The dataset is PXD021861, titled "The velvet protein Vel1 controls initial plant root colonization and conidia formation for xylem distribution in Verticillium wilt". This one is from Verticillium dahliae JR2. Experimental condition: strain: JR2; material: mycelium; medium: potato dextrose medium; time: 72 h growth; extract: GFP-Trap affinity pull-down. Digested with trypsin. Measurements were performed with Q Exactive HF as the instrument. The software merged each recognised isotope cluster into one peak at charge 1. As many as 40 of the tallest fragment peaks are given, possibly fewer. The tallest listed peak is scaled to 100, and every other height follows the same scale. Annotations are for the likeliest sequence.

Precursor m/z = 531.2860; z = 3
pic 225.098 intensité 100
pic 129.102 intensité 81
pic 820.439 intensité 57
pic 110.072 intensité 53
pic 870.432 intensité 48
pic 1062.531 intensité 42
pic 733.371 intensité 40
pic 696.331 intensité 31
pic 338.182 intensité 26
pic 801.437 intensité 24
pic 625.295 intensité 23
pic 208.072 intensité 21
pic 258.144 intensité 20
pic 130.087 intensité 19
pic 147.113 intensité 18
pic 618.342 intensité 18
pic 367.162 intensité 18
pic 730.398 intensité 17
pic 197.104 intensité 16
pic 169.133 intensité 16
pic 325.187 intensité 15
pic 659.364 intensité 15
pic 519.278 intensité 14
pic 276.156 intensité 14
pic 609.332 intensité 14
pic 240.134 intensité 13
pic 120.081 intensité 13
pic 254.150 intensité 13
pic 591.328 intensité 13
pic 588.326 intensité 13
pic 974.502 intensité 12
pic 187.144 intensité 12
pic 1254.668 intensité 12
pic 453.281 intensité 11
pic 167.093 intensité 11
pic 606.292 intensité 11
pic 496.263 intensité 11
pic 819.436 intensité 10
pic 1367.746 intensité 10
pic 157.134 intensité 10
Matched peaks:
mz,ion
110.072,immonium H
129.102,y1-H2O
130.087,y1-NH3
147.113,y1
197.104,a2
225.098,b2
258.144,y2-H2O
276.156,y2
338.182,b3
519.278,y5
591.328,b6-H2O
609.332,b6
618.342,y6
733.371,y7
870.432,y8
974.502,b9
1254.668,y12
1367.746,y13
Candidate: SHIASLLHDVSGVEK - secure
Mods: none
Molecular formula: C69H114N20O23
Monoisotopic mass: 1590.8366 Da
Precursor mass error: -0.3 ppm
Share of listed intensity explained: 57%
Backbone bonds with an ion: 9 of 14
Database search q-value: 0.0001
Observed mass: 1590.836 Da